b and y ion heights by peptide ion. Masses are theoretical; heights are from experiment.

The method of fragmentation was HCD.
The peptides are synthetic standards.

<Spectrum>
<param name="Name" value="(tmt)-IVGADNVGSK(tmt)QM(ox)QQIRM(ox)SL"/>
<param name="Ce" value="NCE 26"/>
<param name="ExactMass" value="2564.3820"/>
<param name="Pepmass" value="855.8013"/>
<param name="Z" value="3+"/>
<m_z>343.254 442.323 685.408 940.998</m_z>
<intensity>100 50 100 50</intensity>
<assignment>"b1" "b2" "b5" "y14^2+"</assignment>
</Spectrum>

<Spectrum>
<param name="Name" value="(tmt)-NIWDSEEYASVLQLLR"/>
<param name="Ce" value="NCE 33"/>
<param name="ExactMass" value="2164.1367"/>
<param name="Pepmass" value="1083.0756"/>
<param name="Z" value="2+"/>
<m_z>175.119 288.203 344.213 401.287 457.297 529.346 642.430 643.377 741.498 758.403 828.530 845.435 899.567 974.478 1062.631 1103.521 1191.673 1266.584 1320.716 1337.621 1407.748 1424.653 1522.775 1708.854 1821.938</m_z>
<intensity>31 3 100 5 68 9 8 21 3 64 9 9 8 15 22 33 15 8 6 7 51 3 19 17 3</intensity>
<assignment>"y1" "y2" "b1" "y3" "b2" "y4" "y5" "b3" "y6" "b4" "y7" "b5" "y8" "b6" "y9" "b7" "y10" "b8" "y11" "b9" "y12" "b10" "y13" "y14" "y15"</assignment>
</Spectrum>

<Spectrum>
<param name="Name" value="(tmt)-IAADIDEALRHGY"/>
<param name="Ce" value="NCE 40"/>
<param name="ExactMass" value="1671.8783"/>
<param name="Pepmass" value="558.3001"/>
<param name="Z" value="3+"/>
<m_z>182.081 239.103 323.177 343.254 358.696 376.162 414.291 423.217 480.730 485.328 532.263 600.355 645.347 649.369 713.440 716.384 828.466 845.426 957.509 960.453 1028.546</m_z>
<intensity>6 5 2 12 2 11 18 1 1 19 8 100 13 6 6 17 16 12 3 12 1</intensity>
<assignment>"y1" "y2" "y5^2+" "b1" "y6^2+" "y3" "b2" "y7^2+" "y8^2+" "b3" "y4" "b4" "y5" "b10^2+" "b5" "y6" "b6" "y7" "b7" "y8" "b8"</assignment>
</Spectrum>

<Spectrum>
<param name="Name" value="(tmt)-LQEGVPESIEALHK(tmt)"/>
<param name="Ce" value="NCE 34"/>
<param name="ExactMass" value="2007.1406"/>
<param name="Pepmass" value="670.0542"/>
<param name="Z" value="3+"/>
<m_z>257.171 313.713 343.254 349.232 376.276 413.753 470.295 471.313 513.335 513.811 578.332 600.355 626.419 626.859 657.377 697.456 704.904 756.445 816.943 826.498 939.582 982.541 1026.615 1069.573 1155.657 1182.657 1252.710 1311.699 1382.736 1495.821</m_z>
<intensity>54 15 6 16 54 12 5 5 85 9 1 6 26 21 22 22 1 100 3 17 2 8 2 11 1 3 5 4 5 4</intensity>
<assignment>"y2^2+" "y3^2+" "b1" "y4^2+" "y1" "y5^2+" "y6^2+" "b2" "y2" "y7^2+" "y8^2+" "b3" "y3" "y9^2+" "b4" "y4" "y11^2+" "b5" "b13^2+" "y5" "y6" "b7" "y7" "b8" "y8" "b9" "y9" "b10" "b11" "b12"</assignment>
</Spectrum>

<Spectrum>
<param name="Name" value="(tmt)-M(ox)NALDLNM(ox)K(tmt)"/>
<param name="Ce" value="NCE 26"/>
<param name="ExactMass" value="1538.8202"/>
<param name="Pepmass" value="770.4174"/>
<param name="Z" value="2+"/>
<m_z>376.276 377.206 491.249 523.311 562.286 637.354 675.370 750.438 790.397 865.465 903.481 978.549 1017.524 1049.586 1163.629</m_z>
<intensity>30 34 13 14 24 21 25 100 91 29 11 20 12 12 23</intensity>
<assignment>"y1" "b1" "b2" "y2" "b3" "y3" "b4" "y4" "b5" "y5" "b6" "y6" "b7" "y7" "y8"</assignment>
</Spectrum>

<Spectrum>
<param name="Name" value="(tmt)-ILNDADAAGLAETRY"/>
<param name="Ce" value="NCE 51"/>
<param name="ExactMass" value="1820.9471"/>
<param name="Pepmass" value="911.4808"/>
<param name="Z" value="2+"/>
<m_z>182.081 338.182 343.254 439.230 456.338 476.248 568.273 570.381 639.310 685.408 756.445 809.415 871.472 942.509 951.489 1013.547 1070.568 1137.553</m_z>
<intensity>3 11 100 22 29 5 2 16 1 43 4 1 31 7 5 4 2 1</intensity>
<assignment>"y1" "y2" "b1" "y3" "b2" "y9^2+" "y4" "b3" "y5" "b4" "b5" "y7" "b6" "b7" "y9" "b8" "b9" "y11"</assignment>
</Spectrum>

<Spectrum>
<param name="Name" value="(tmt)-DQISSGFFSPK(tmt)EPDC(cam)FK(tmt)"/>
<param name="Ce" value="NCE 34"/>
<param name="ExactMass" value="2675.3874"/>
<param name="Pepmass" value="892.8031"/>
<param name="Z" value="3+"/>
<m_z>345.197 376.276 448.231 473.256 523.344 586.340 673.372 683.375 691.381 739.908 760.404 783.424 798.402 817.425 826.956 856.958 891.477 895.455 930.492 959.003 964.494 997.517 1002.519 1024.497 1046.035 1077.532 1102.577 1111.562 1151.067 1166.606 1198.594 1381.755 1478.808 1565.840 1712.908 1781.947</m_z>
<intensity>90 52 2 80 16 43 24 74 6 77 14 30 10 30 25 11 52 100 4 8 32 29 9 16 19 5 8 21 4 6 24 2 11 4 2 2</intensity>
<assignment>"b1" "y1" "y5^2+" "b2" "y2" "b3" "b4" "y3" "y7^2+" "y8^2+" "b5" "y9^2+" "y4" "b6" "b11^2+" "y10^2+" "b12^2+" "y5" "y11^2+" "y12^2+" "b7" "b14^2+" "y13^2+" "y6" "y14^2+" "b15^2+" "y15^2+" "b8" "b16^2+" "y16^2+" "b9" "y7" "y8" "y9" "y10" "b12"</assignment>
</Spectrum>

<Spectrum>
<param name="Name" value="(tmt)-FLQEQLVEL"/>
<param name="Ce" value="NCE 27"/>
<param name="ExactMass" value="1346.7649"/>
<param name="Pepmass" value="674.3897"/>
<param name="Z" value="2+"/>
<m_z>132.102 261.145 360.213 377.239 473.297 490.323 618.381 730.398 747.424 875.482 971.541 988.567 1087.635 1216.677</m_z>
<intensity>5 25 12 2 2 12 32 1 19 100 4 81 59 3</intensity>
<assignment>"y1" "y2" "y3" "b1" "y4" "b2" "b3" "y6" "b4" "b5" "y8" "b6" "b7" "b8"</assignment>
</Spectrum>

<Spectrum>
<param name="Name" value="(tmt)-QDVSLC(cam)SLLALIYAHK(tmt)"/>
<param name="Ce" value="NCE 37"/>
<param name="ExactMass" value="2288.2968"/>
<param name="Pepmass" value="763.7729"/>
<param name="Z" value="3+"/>
<m_z>257.171 292.690 358.229 374.221 376.276 430.763 473.256 513.335 572.324 584.372 659.356 747.435 772.440 860.519 932.471 973.603 1019.503 1044.640 1132.587 1157.724 1245.671 1316.708</m_z>
<intensity>25 14 5 17 100 11 13 83 16 62 31 74 28 37 14 20 45 23 32 10 12 23</intensity>
<assignment>"y2^2+" "y3^2+" "b1" "y4^2+" "y1" "y5^2+" "b2" "y2" "b3" "y3" "b4" "y4" "b5" "y5" "b6" "y6" "b7" "y7" "b8" "y8" "b9" "b10"</assignment>
</Spectrum>

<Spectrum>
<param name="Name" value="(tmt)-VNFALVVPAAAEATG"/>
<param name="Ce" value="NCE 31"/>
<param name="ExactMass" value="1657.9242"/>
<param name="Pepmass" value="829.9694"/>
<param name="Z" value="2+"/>
<m_z>177.087 248.124 329.239 443.282 590.350 661.387 687.331 774.471 786.399 873.540 972.608 1140.698 1211.735 1282.772 1411.815</m_z>
<intensity>3 2 2 2 3 10 7 33 2 59 100 4 2 2 2</intensity>
<assignment>"y2" "y3" "b1" "b2" "b3" "b4" "y8" "b5" "y9" "b6" "b7" "b9" "b10" "b11" "b12"</assignment>
</Spectrum>